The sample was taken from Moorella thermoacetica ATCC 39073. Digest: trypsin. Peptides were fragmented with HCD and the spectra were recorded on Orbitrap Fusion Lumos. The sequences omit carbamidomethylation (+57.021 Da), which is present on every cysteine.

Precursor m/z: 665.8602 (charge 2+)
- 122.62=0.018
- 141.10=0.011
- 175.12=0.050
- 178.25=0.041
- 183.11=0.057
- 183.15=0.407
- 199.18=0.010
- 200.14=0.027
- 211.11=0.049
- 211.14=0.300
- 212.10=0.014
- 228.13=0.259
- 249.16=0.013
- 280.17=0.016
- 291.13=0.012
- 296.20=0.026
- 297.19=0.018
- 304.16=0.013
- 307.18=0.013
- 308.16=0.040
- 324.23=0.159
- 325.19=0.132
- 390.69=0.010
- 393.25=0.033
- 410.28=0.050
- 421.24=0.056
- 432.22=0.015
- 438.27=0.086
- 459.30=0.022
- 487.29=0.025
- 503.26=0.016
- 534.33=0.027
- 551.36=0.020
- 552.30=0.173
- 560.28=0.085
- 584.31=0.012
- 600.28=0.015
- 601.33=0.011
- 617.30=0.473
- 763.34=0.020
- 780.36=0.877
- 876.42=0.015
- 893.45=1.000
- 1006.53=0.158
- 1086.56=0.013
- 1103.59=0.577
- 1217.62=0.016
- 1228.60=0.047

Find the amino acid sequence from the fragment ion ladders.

The precursor at m/z 665.8602 with charge 2+ has a neutral mass of 1329.706 Da.

y series (read from the C-terminus; start 19.018, water plus a proton):
y1 175.12: +156.10 = R
y2 304.16: +129.04 = E
y3 432.22: +128.06 = Q
y4 503.26: +71.04 = A
y5 560.28: +57.02 = G
y6 617.30: +57.02 = G
y7 780.36: +163.06 = Y
y8 893.45: +113.09 = L/I
y9 1006.53: +113.08 = L/I
y10 1103.59: +97.06 = P
y11 1217.62: +114.03 = N
What is left from the last y ion to MH+: 113.09 = L/I

Reading the b ions from the N-terminus, with a proton (1.007) as the start:
b2 228.13: +227.12 = possibly A + R, or L/I + N, or Q + V
b3 325.19: +97.06 = P
b4 438.27: +113.08 = L/I
b5 551.36: +113.09 = L/I

The peptide in the match is INPILYGGAQER, at 1329.704 Da by calculation. The steps do not tell L from I, so the letters chosen there are not shown by the ladders.

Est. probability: 99%
Peak annotations:
ion	m/z
y1	175.12
internal-PI-CO	183.15
a2	200.14
b2-NH3	211.11
internal-PI	211.14
internal-NP	212.10
b2	228.13
a3	297.19
y2	304.16
b3-H2O	307.18
b3-NH3	308.16
internal-PIL	324.23
b3	325.19
y7^2	390.69
a4	410.28
b4-NH3	421.24
y3	432.22
b4	438.27
internal-PILY	487.29
y4	503.26
b5-NH3	534.33
b5	551.36
y10^2	552.30
y5	560.28
y6-NH3	600.28
internal-PILYGG	601.33
y6	617.30
y7-NH3	763.34
y7	780.36
y8-NH3	876.42
y8	893.45
y9	1006.53
y10-NH3	1086.56
y10	1103.59
y11	1217.62